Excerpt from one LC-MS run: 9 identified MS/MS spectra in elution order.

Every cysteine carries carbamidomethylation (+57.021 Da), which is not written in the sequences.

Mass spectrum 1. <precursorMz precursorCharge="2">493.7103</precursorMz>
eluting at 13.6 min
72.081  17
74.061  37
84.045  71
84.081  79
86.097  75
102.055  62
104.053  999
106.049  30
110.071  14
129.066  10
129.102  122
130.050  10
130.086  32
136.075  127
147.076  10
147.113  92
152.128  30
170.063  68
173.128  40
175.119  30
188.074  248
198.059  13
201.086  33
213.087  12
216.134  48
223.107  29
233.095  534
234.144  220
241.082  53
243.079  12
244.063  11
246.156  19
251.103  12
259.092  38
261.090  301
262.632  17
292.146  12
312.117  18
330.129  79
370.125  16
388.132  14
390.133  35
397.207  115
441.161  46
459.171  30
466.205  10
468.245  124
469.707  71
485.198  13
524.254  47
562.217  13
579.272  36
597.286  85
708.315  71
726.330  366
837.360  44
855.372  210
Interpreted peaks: y(1) at 147.113; y(2) at 234.144; y(3) at 397.207; y(4) at 468.245; y(5) at 597.286; y(6) at 726.330; y(7) at 855.372; b(2) at 261.090; b(3) at 390.133; y(1)-H2O at 129.102; y(1)-NH3 at 130.086; y(2)-H2O at 216.134; y(5)-H2O at 579.272; y(6)-H2O at 708.315; y(7)-H2O at 837.360; b(2)-H2O at 243.079; a(2) at 233.095; precursor-NH3 2+ at 485.198; internal EA at 201.086; internal YS-CO at 223.107; internal EE-H2O at 241.082; internal YS at 251.103; internal EE at 259.092; internal EEA-H2O at 312.117; internal EEA at 330.129; internal EEE-H2O at 370.125; internal EEE at 388.132; internal EEEA at 459.171; E-H2O immonium at 84.045; K-NH3 immonium at 84.081; E immonium at 102.055; M immonium at 104.053; Y immonium at 136.075
Proposed sequence: MEEEAYSK, probability 99%
Modifications: none | Molecular formula: C41H63N9O17S

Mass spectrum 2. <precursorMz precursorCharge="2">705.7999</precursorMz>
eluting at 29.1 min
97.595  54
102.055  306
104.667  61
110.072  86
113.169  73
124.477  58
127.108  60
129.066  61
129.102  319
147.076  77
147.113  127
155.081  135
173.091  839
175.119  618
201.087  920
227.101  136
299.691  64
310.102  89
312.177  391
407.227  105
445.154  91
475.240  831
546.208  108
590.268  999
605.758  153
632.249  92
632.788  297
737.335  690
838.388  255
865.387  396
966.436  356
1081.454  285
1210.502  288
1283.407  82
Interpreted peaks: y(1) at 175.119; y(2) at 312.177; y(3) at 475.240; y(4) at 590.268; y(5) at 737.335; y(6) at 865.387; y(7) at 966.436; y(8) at 1081.454; y(9) at 1210.502; y(9) 2+ at 605.758; b(2) at 201.087; b(4) at 445.154; b(5) at 546.208; a(2) at 173.091; E immonium at 102.055; H immonium at 110.072
Proposed sequence: AEEDTQFN[Deamidated]YHR, probability 99%
Modifications: deamidation on N8 | Molecular formula: C60H83N17O23

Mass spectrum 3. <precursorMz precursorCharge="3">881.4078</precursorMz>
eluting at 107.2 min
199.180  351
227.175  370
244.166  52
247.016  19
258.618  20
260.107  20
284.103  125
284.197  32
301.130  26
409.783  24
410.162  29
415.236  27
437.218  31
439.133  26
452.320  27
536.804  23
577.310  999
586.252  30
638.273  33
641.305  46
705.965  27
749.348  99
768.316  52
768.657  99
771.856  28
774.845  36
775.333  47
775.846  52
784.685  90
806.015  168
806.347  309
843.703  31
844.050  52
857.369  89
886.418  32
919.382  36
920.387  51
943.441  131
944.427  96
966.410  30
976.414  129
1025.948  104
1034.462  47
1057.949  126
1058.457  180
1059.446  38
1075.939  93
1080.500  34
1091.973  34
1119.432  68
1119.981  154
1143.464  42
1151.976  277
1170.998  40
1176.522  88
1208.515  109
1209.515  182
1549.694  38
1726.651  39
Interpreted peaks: y(5) at 577.310; y(7) at 749.348; y(8) at 886.418; y(9) at 943.441; y(10) at 1080.500; y(16) 2+ at 919.382; y(17) 2+ at 976.414; y(18) 2+ at 1057.949; y(20) 2+ at 1151.976; y(21) 2+ at 1208.515; y(21) 3+ at 806.015; b(2) at 227.175; y(18)-CH4SO 2+ at 1025.948; y(20)-CH4SO 2+ at 1119.981; y(20)-NH3 2+ at 1143.464; y(21)-CH4SO 2+ at 1176.522; a(2) at 199.180; internal LIG at 284.197; internal LIGM at 415.236; y(21) 3+ 13C at 806.347; y(18) 2+ 13C at 1058.457
Proposed sequence: ILIGMYNCAHEM[Oxidation]LHGHGDPSFAR, probability 90%
Modifications: oxidation on M12 | Molecular formula: C114H172N34O33S3

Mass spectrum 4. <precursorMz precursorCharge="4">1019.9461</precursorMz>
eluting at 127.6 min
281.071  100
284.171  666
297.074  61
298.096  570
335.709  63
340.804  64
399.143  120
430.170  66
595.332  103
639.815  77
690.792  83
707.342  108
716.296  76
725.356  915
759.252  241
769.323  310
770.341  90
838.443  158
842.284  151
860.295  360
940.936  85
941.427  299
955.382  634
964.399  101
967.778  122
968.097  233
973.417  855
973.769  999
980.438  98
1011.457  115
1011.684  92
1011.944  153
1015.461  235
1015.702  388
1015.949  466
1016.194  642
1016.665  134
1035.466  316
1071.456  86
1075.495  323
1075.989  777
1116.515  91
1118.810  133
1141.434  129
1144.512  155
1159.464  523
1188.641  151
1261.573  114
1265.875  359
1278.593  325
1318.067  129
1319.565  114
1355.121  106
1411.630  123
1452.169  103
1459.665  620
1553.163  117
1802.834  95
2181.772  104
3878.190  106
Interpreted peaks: y(2) at 284.171; y(6) at 725.356; y(7) at 838.443; y(15) 2+ at 940.936; y(18) 2+ at 1075.495; y(25) 2+ at 1459.665; y(26) 3+ at 1035.466; b(2) at 298.096; b(3) at 399.143; b(6) at 759.252; b(7) at 860.295; b(9) at 1159.464; b(16) 2+ at 964.399; y(6)-H2O at 707.342; b(7)-H2O at 842.284; b(8)-H2O at 955.382; y(18) 2+ 13C at 1075.989
Proposed sequence: CHTCEATLWPGGYEQHPGDGHFYCLQHLPQTDHK, probability 90%
Modifications: only the fixed ones | Molecular formula: C178H250N52O54S3

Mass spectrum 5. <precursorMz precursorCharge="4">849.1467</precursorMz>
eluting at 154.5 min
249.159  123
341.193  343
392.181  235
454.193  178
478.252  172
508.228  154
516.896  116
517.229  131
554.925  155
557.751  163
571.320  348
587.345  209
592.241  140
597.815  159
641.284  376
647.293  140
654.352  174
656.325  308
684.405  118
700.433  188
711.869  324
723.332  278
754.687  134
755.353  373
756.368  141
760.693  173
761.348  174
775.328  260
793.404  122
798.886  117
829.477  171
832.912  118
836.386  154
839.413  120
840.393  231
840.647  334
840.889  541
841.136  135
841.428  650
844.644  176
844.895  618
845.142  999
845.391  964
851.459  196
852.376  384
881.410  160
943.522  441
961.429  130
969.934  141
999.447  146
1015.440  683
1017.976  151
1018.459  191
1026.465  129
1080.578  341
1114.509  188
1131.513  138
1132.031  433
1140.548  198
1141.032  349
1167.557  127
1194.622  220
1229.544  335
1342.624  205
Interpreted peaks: y(3) at 341.193; y(4) at 478.252; y(6) at 723.332; y(7) at 852.376; y(8) at 1015.440; y(8) 2+ at 508.228; y(9) at 1114.509; y(9) 2+ at 557.751; y(10) at 1229.544; y(11) at 1342.624; y(20) 2+ at 1132.031; y(21) 2+ at 1167.557; b(9) at 1131.513; b(15) 2+ at 840.393; b(17) 2+ at 969.934; b(18) 2+ at 1026.465; b(20) 2+ at 1140.548; b(20) 3+ at 760.693; b(26) 3+ at 1018.459; b(4)-H2O at 454.193; b(5)-NH3 at 592.241; b(14)-NH3 2+ at 775.328; b(16)-NH3 2+ at 881.410; b(17)-NH3 2+ at 961.429; b(18)-NH3 2+ at 1017.976; precursor-H2O 4+ at 844.644; precursor-NH3 4+ at 844.895; internal VYE at 392.181; precursor-NH3 4+ 13C at 845.142; precursor-NH3 4+ 13C2 at 845.391
Proposed sequence: QEVDHHWQASGGPHIVCILDVYENMHHGK, probability 90%
Modifications: only the fixed ones | Molecular formula: C148H217N45O44S2

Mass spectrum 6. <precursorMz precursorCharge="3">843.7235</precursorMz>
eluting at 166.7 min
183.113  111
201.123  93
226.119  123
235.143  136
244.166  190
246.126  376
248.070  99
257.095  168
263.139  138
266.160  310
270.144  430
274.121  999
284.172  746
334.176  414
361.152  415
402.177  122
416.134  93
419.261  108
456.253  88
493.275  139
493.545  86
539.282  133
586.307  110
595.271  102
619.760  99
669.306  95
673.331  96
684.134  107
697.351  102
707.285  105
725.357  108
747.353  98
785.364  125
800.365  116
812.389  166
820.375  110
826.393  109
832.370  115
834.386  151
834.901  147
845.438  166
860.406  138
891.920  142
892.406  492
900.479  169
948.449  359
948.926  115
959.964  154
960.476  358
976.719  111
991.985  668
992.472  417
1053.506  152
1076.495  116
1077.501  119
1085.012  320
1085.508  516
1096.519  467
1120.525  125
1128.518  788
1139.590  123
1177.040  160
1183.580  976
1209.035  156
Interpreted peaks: y(2) at 284.172; y(10) at 1183.580; y(14) 2+ at 834.386; y(15) 2+ at 891.920; y(16) 2+ at 948.449; y(17) 2+ at 991.985; y(18) 2+ at 1085.012; y(19) 2+ at 1128.518; b(2) at 274.121; b(3) at 361.152; b(6) at 747.353; y(2)-H2O at 266.160; y(17)-CH4SO 2+ at 959.964; y(18)-NH3 2+ at 1076.495; y(19)-CH4SO 2+ at 1096.519; a(2) at 246.126; internal SL-H2O at 183.113; internal SL at 201.123; internal PQ at 226.119; internal CS at 248.070; y(18) 2+ 13C at 1085.508
Proposed sequence: ICSWSLDM[Oxidation]LSHPQDSMELVHK, probability 90%
Modifications: oxidation on M8 | Molecular formula: C108H169N29O35S3

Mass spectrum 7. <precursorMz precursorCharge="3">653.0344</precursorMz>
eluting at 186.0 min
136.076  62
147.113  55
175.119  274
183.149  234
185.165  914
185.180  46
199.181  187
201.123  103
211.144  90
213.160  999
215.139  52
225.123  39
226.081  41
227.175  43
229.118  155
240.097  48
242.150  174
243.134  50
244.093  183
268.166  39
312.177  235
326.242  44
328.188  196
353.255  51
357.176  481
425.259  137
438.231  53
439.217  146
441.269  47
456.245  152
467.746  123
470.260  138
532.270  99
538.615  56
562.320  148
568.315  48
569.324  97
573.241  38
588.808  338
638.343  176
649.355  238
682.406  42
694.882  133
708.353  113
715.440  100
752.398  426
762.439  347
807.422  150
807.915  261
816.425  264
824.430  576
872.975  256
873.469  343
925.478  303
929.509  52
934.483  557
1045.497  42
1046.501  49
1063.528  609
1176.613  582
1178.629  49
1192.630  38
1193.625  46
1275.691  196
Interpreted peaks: y(1) at 175.119; y(2) at 312.177; y(3) at 425.259; y(4) at 562.320; y(5) at 649.355; y(6) at 762.439; y(8) at 934.483; y(8) 2+ at 467.746; y(9) at 1063.528; y(9) 2+ at 532.270; y(10) at 1176.613; y(10) 2+ at 588.808; y(11) at 1275.691; y(11) 2+ at 638.343; y(12) 2+ at 694.882; y(13) 2+ at 752.398; y(14) 2+ at 816.425; y(15) 2+ at 872.975; y(16) 2+ at 929.509; b(2) at 213.160; b(3) at 326.242; b(5) at 569.324; b(6) at 682.406; y(9)-NH3 at 1046.501; y(14)-H2O 2+ at 807.422; y(14)-NH3 2+ at 807.915; b(11)-NH3 at 1178.629; a(2) at 185.165; internal LI-CO at 199.181; internal LS at 201.123; internal LE-CO at 215.139; internal LE-H2O at 225.123; internal LI at 227.175; internal DL at 229.118; internal IQ at 242.150; internal LE at 243.134; internal QD at 244.093; internal DLV at 328.188; internal IQD at 357.176; internal DLVL at 441.269; internal QDLV at 456.245; internal LIQD at 470.260; y(15) 2+ 13C at 873.469
Proposed sequence: VLIQDLVLEGDLSHIHR, probability 99%
Modifications: none | Molecular formula: C87H145N25O26

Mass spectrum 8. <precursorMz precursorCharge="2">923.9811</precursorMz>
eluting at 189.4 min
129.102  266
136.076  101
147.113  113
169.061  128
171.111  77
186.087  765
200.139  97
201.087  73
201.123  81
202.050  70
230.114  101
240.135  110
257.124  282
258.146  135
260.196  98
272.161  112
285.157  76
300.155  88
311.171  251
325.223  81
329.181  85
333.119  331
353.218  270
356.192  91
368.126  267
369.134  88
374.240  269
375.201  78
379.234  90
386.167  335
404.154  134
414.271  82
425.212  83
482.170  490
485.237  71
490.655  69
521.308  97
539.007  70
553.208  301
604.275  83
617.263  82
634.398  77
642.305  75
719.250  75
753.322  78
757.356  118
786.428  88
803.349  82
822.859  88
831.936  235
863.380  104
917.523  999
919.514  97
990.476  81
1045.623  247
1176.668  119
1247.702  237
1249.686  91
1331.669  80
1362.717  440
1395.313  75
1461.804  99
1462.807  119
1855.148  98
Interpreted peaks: y(1) at 147.113; y(2) at 260.196; y(3) at 374.240; y(4) at 521.308; y(5) at 634.398; y(7) at 917.523; y(8) at 1045.623; y(9) at 1176.668; y(10) at 1247.702; y(11) at 1362.717; y(12) at 1461.804; b(2) at 186.087; b(3) at 257.124; b(4) at 386.167; b(5) at 485.237; y(1)-H2O at 129.102; b(2)-NH3 at 169.061; internal AE at 201.087; internal AEV at 300.155; internal LFN at 375.201; y(12) 13C at 1462.807
Proposed sequence: GQAEVDAMKPWLFNIK, probability 99%
Modifications: none | Molecular formula: C85H131N21O23S

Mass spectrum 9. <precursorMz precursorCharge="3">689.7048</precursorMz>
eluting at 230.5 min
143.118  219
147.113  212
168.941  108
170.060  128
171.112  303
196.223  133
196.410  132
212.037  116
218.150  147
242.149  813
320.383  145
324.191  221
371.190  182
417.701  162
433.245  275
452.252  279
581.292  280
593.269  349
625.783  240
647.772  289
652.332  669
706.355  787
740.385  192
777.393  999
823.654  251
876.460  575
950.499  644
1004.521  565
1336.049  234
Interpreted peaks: y(1) at 147.113; y(2) at 218.150; y(4) at 433.245; y(5) at 593.269; y(6) at 706.355; y(7) at 777.393; y(8) at 876.460; y(9) at 1004.521; b(3) at 324.191; b(4) at 452.252; b(5) at 581.292; b(6) at 652.332; b(9) at 950.499; internal GL-CO at 143.118; internal GL at 171.112; internal LQ at 242.149
Proposed sequence: [Gln->pyro-Glu]-QVLQEALQGLQVALCSQAK, probability 99%
Modifications: cyclisation to pyroglutamate on the N-terminus | Molecular formula: C89H151N25O29S

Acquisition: Sample origin: Homo sapiens. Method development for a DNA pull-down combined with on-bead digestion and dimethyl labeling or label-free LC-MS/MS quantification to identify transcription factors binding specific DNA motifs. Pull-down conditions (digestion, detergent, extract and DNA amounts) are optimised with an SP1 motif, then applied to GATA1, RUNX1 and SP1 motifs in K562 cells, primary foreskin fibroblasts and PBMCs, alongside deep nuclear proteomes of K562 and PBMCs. Peptides were generated by digestion with trypsin. Acquired with HCD fragmentation.